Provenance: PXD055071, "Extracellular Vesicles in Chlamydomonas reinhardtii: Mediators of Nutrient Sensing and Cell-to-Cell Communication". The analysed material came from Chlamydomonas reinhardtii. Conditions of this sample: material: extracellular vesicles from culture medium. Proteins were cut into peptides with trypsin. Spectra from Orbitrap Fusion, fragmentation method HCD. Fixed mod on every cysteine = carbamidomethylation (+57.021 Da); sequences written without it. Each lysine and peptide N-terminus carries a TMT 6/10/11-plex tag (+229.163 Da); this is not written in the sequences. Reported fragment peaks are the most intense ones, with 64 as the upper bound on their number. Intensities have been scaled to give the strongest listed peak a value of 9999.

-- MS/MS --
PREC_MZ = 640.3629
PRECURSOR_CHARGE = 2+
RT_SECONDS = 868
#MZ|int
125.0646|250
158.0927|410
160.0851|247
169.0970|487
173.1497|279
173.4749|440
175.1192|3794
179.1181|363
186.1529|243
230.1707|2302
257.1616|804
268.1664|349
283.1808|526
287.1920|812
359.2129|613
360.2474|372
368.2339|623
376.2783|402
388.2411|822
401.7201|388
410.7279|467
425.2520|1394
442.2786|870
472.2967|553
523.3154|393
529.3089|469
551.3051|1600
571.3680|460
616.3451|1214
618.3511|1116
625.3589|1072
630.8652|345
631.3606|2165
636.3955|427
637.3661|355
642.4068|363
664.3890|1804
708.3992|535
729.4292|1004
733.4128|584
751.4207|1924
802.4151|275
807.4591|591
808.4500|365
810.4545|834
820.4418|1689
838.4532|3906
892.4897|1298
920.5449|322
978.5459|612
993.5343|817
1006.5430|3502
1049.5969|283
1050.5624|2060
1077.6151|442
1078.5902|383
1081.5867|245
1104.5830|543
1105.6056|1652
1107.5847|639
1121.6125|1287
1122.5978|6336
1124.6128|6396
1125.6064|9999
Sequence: GTYLSSPAVR (prob. 99%)
Calculated monoisotopic mass: 1278.7135 Da | Precursor mass error: -1.8 ppm | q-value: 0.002 | From protein: Peptidase C1A papain C-terminal domain-containing protein (CHLRE_17g697300v5, A0A2K3CNP0) | Position in protein: 874-883 | Precursor neutral mass: 1278.711 Da | Residues whose order the peaks leave open: P7-A8
Peak identities:
mz,ion
158.09,y(1)-NH3
169.10,int. PA
175.12,y(1)
230.17,tag ion
257.16,y(2)-NH3
268.17,int. PAV
287.19,b(1)
360.25,a(2)
388.24,b(2)
425.25,y(4)-NH3
442.28,y(4)
529.31,y(5)
551.31,b(3)
616.35,y(6)
631.36,precursor-H2O²⁺
636.40,a(4)
664.39,b(4)
729.43,y(7)
733.41,b(5)-H2O
751.42,b(5)
810.45,a(6)
820.44,b(6)-H2O
838.45,b(6)
892.49,y(8)
978.55,a(8)
993.53,y(9)
1006.54,b(8)
1077.62,a(9)
1105.61,b(9)